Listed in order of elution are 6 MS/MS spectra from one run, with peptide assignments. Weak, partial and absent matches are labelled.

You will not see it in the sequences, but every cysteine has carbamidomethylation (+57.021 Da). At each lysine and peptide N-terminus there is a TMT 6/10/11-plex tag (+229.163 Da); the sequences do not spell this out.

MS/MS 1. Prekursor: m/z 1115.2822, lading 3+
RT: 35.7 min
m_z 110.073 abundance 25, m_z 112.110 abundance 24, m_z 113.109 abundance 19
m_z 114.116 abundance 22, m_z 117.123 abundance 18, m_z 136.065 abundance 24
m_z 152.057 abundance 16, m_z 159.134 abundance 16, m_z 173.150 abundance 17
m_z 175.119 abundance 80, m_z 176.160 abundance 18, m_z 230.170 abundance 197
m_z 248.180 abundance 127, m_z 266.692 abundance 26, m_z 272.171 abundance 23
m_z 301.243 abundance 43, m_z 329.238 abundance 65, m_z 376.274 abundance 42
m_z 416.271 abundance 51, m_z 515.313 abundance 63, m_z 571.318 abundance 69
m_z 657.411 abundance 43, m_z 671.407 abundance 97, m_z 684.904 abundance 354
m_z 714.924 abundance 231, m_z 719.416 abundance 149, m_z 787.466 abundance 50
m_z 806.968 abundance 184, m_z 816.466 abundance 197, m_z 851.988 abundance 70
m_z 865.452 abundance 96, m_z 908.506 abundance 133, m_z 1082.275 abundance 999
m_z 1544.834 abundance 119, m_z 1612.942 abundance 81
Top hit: VSPSKSPSLSPSPPS(+79.97)PLEKTPLGER at M+2, 85%
Mods: phosphorylation on S15; Elemental formula: C137[13C]12H249N33[15N]3O47P; Source protein: Microtubule-associated protein 1B (MAP1B, P46821); Position in protein: 1251-1275; Order taken from the database: P3-L9, P11-S12, P13-S15, P16-E18, K19-T20, P21-E24
Ions assigned:
m/z 175.12: y(1)
m/z 230.17: cleaved tag
m/z 301.24: a(1)
m/z 329.24: b(1)
m/z 416.27: b(2)
m/z 515.31: y(7)++
m/z 571.32: y(5)
m/z 671.41: b(9)++
m/z 684.90: y(10)++
m/z 714.92: b(10)++
m/z 719.42: y(11)-H3PO4++
m/z 806.97: b(12)++
m/z 816.47: y(13)-H3PO4++
m/z 865.45: y(13)++
m/z 908.51: y(15)-H3PO4++
m/z 1612.94: b(12)

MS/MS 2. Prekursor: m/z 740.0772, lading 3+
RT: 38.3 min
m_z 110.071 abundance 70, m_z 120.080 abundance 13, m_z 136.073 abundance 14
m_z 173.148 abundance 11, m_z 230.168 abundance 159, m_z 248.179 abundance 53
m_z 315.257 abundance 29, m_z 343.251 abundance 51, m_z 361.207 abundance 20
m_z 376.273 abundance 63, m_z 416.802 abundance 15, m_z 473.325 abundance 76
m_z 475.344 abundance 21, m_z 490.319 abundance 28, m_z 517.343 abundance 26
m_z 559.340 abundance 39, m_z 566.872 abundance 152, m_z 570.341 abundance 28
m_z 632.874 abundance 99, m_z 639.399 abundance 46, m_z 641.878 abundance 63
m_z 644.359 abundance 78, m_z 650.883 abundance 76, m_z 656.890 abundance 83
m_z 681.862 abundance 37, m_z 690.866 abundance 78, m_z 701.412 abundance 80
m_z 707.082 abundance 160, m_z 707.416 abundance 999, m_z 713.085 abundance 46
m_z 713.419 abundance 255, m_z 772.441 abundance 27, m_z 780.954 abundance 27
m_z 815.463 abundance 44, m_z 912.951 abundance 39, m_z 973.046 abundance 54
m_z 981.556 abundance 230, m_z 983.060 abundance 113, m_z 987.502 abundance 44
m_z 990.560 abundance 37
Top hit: LFS(+79.97)QGQDVSNKVK at M+1, 99%
Mods: phosphorylation on S3; Elemental formula: C87[13C]12H165N21[15N]3O30P; Source protein: Afadin (AFDN, P55196); Position in protein: 1797-1809; Order taken from the database: Q4-D7, S9-N10
Ions assigned:
m/z 120.08: imm. F
m/z 230.17: cleaved tag
m/z 315.26: a(1)
m/z 343.25: b(1)
m/z 376.27: y(1)
m/z 416.80: y(3)++
m/z 475.34: y(2)
m/z 490.32: b(2)
m/z 517.34: y(5)++
m/z 559.34: b(3)-H3PO4
m/z 566.87: y(6)++
m/z 707.08: p-H3PO4+++
m/z 707.42: p-H3PO4+++ isotope
m/z 772.44: y(10)-NH3++
m/z 780.95: y(10)++
m/z 815.46: y(11)-H3PO4++
m/z 987.50: b(7)-H3PO4

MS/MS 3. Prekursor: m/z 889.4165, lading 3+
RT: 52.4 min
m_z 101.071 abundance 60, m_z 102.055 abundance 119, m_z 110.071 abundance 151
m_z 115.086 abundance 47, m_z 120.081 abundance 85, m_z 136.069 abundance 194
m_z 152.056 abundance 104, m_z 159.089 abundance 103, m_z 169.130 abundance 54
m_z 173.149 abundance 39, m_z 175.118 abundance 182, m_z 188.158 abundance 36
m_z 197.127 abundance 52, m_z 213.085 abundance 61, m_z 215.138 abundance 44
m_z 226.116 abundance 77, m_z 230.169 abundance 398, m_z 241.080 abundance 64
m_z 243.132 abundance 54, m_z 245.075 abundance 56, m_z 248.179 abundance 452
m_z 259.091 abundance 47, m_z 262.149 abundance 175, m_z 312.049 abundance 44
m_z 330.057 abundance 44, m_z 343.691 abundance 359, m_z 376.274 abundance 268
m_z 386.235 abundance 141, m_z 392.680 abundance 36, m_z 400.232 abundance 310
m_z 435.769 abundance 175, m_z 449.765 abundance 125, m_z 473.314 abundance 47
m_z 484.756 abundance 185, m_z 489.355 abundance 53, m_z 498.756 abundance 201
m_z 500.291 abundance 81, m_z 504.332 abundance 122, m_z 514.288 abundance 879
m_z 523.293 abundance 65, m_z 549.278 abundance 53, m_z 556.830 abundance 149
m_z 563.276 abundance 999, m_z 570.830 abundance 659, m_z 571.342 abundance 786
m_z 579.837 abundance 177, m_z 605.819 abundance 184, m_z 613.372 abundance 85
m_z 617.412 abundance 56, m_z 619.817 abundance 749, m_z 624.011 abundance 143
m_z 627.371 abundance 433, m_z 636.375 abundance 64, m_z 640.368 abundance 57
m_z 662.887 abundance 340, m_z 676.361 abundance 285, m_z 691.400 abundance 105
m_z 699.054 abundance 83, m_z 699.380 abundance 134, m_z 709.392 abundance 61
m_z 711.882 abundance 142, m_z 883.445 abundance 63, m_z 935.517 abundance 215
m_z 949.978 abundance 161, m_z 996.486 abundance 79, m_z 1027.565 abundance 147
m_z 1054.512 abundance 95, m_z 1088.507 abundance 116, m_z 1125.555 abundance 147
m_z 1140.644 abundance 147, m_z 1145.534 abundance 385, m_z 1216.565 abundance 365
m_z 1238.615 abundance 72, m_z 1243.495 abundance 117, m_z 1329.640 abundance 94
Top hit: SRSGS(+79.97)IVELIAGGGSSCS(+79.97)PVLSR at M+1, 50% / S(+79.97)RSGSIVELIAGGGSSCS(+79.97)PVLSR at M+1, 25% / SRS(+79.97)GSIVELIAGGGSSCS(+79.97)PVLSR at M+1, 5% / SRSGS(+79.97)IVELIAGGGSS(+79.97)CSPVLSR at M+1, 5%
These differ only in where the modification sits.
Source protein: Huntingtin (HTT, P42858); Position in protein: 415-437
Ions assigned, assuming the first:
m/z 102.06: imm. E
m/z 175.12: y(1)
m/z 197.13: int. PV
m/z 215.14: int. EL-CO
m/z 230.17: cleaved tag
m/z 243.13: int. EL
m/z 262.15: y(2)
m/z 343.69: b(5)-H3PO4++
m/z 392.68: b(5)++
m/z 400.23: b(6)-H3PO4++
m/z 449.77: b(7)-H3PO4++
m/z 498.76: b(7)++
m/z 514.29: b(8)-H3PO4++
m/z 563.28: b(8)++
m/z 570.83: b(9)-H3PO4++
m/z 619.82: b(9)++
m/z 627.37: b(10)-H3PO4++
m/z 640.37: y(6)-H3PO4
m/z 662.89: b(11)-H3PO4++
m/z 676.36: b(10)++
m/z 691.40: b(12)-H3PO4++
m/z 711.88: b(11)++
m/z 1027.57: b(8)-H3PO4
m/z 1088.51: y(11)-H3PO4
m/z 1125.56: b(8)
m/z 1140.64: b(9)-H3PO4
m/z 1145.53: y(12)-H3PO4
m/z 1216.57: y(13)-H3PO4
m/z 1238.62: b(9)
m/z 1243.50: y(12)
m/z 1329.64: y(14)-H3PO4

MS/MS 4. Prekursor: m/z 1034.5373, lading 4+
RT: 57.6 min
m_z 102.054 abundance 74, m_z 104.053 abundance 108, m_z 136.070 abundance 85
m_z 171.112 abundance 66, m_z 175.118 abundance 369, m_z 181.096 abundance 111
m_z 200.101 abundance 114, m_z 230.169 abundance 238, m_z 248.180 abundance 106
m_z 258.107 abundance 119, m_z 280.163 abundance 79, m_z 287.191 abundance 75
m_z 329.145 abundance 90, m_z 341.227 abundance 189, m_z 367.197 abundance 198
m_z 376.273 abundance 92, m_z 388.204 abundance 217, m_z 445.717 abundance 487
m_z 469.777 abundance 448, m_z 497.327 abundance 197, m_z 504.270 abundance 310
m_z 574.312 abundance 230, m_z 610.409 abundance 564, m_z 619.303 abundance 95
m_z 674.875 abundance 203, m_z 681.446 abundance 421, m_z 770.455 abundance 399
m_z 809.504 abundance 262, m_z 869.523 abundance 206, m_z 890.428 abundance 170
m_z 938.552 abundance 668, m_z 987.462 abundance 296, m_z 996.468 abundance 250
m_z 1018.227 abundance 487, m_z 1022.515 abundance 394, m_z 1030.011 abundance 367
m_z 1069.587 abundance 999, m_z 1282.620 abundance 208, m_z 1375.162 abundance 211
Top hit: GPLLAQEMPTVSVLEYALPQRPPQGPEDDRDLSER at M+2, 90%
Mods: only the fixed ones; Elemental formula: C177[13C]4H291N48[15N]O59S; Source protein: Protein PAT1 homolog 1 (PATL1, Q86TB9); Position in protein: 137-171; Order taken from the database: P2-L3, P9-L18, P19-D28, L32-E34
Ions assigned:
m/z 102.05: imm. E
m/z 104.05: imm. M
m/z 175.12: y(1)
m/z 200.10: int. AQ
m/z 230.17: cleaved tag
m/z 258.11: int. QE
m/z 287.19: b(1)
m/z 329.15: int. AQE
m/z 388.20: y(6)++
m/z 445.72: y(7)++
m/z 497.33: b(3)
m/z 504.27: y(4)
m/z 610.41: b(4)
m/z 619.30: y(5)
m/z 681.45: b(5)
m/z 809.50: b(6)
m/z 890.43: y(7)
m/z 938.55: b(7)
m/z 996.47: y(17)++
m/z 1069.59: b(8)
m/z 1282.62: y(22)-NH3++
m/z 1375.16: y(24)-H2O++

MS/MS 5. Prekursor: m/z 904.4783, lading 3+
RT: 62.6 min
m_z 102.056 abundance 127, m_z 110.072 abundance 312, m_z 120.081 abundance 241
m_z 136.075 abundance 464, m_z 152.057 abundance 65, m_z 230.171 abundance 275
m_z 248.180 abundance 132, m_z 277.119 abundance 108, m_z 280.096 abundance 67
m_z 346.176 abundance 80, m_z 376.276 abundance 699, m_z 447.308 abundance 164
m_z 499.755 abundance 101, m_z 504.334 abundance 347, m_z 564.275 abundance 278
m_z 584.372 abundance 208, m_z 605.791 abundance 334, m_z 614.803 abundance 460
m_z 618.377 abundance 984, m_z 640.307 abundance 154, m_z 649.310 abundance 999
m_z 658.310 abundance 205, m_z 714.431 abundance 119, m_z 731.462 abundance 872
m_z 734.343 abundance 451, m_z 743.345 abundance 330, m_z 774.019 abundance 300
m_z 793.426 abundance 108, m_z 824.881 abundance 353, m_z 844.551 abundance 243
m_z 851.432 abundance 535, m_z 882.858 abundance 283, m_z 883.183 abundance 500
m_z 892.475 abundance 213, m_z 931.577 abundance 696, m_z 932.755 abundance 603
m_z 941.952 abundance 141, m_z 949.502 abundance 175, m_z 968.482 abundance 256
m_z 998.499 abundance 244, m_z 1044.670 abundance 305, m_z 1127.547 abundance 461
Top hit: LYESEFETSSTYISILNQK at M+1, 99%
Mods: only the fixed ones; Elemental formula: C117[13C]8H194N24[15N]2O40; Source protein: DmX-like protein 2 (DMXL2, Q8TDJ6); Position in protein: 1757-1775; Order taken from the database: L1-E5, T8-Y12
Ions assigned:
m/z 102.06: imm. E
m/z 120.08: imm. F
m/z 136.08: imm. Y
m/z 230.17: cleaved tag
m/z 277.12: int. EF
m/z 376.28: y(1)
m/z 504.33: y(2)
m/z 618.38: y(3)
m/z 714.43: y(4)-NH3
m/z 731.46: y(4)
m/z 844.55: y(5)
m/z 851.43: b(5)
m/z 931.58: y(6)
m/z 998.50: b(6)
m/z 1044.67: y(7)
m/z 1127.55: b(7)

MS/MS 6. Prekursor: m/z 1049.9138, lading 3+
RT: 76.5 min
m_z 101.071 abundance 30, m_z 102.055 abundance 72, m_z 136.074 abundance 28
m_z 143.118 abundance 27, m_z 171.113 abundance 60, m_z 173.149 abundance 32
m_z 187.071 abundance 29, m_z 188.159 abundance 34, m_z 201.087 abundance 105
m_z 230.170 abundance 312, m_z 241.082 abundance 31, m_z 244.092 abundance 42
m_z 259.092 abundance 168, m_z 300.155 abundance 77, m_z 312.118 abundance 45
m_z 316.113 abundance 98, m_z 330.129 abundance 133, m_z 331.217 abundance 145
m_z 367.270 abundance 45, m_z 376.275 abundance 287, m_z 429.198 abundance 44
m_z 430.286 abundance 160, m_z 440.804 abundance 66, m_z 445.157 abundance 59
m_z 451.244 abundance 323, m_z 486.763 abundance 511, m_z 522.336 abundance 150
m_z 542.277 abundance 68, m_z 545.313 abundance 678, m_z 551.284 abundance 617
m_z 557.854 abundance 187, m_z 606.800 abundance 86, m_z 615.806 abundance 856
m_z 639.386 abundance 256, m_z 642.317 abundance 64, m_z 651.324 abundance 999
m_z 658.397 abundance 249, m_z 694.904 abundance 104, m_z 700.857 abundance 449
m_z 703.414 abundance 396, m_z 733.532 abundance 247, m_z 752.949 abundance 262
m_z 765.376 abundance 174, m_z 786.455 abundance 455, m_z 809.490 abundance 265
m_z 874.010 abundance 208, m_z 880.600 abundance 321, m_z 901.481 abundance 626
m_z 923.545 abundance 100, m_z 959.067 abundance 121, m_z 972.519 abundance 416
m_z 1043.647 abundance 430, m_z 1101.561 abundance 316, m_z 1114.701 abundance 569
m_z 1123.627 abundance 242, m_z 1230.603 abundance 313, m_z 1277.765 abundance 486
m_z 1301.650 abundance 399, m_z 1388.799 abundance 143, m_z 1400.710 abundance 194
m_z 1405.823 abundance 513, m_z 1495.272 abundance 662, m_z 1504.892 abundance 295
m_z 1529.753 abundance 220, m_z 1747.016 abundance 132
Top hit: TVDLQDAEEAVELVQYAYFKK at M+1, 99%
Mods: only the fixed ones; Elemental formula: C136[13C]12H231N28[15N]3O43; Source protein: DNA replication licensing factor MCM3 (MCM3, P25205); Position in protein: 636-656; Order taken from the database: none
Ions assigned:
m/z 101.07: imm. Q
m/z 102.06: imm. E
m/z 136.07: imm. Y
m/z 143.12: int. AV-CO
m/z 171.11: int. AV
m/z 187.07: int. DA
m/z 201.09: int. AE
m/z 230.17: cleaved tag
m/z 241.08: int. EE-H2O
m/z 244.09: int. QD
m/z 259.09: int. EE
m/z 300.16: int. EAV
m/z 312.12: int. AEE-H2O
m/z 316.11: int. DAE
m/z 330.13: int. AEE
m/z 331.22: b(1)
m/z 367.27: y(2)++
m/z 376.28: y(1)
m/z 429.20: int. EEAV
m/z 430.29: b(2)
m/z 440.80: y(3)++
m/z 445.16: int. DAEE
m/z 522.34: y(4)++
m/z 545.31: b(3)
m/z 557.85: y(5)++
m/z 639.39: y(6)++
m/z 658.40: b(4)
m/z 694.90: y(7)-NH3++
m/z 703.41: y(7)++
m/z 733.53: y(2)
m/z 752.95: y(8)++
m/z 786.46: b(5)
m/z 809.49: y(9)++
m/z 874.01: y(10)++
m/z 880.60: y(3)
m/z 901.48: b(6)
m/z 923.55: y(11)++
m/z 959.07: y(12)++
m/z 972.52: b(7)
m/z 1101.56: b(8)
m/z 1114.70: y(5)
m/z 1123.63: y(15)++
m/z 1230.60: b(9)
m/z 1277.77: y(6)
m/z 1301.65: b(10)
m/z 1388.80: y(7)-NH3
m/z 1400.71: b(11)
m/z 1405.82: y(7)
m/z 1504.89: y(8)
m/z 1529.75: b(12)
m/z 1747.02: y(10)

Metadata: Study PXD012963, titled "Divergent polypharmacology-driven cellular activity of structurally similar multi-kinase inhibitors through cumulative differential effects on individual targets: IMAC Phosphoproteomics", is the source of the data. The sample under study is from Homo sapiens. Conditions of this sample: strain: NCI-H1155; material: cells; health: lung cancer cell line; dose: 1 µM; time: 3 h; extract: IMAC phosphopeptide enrichment; tmt channels: DMSO vehicle, foretinib, cabozantinib (duplicates each). Enzymatic digestion was performed using trypsin. Acquired on Q Exactive.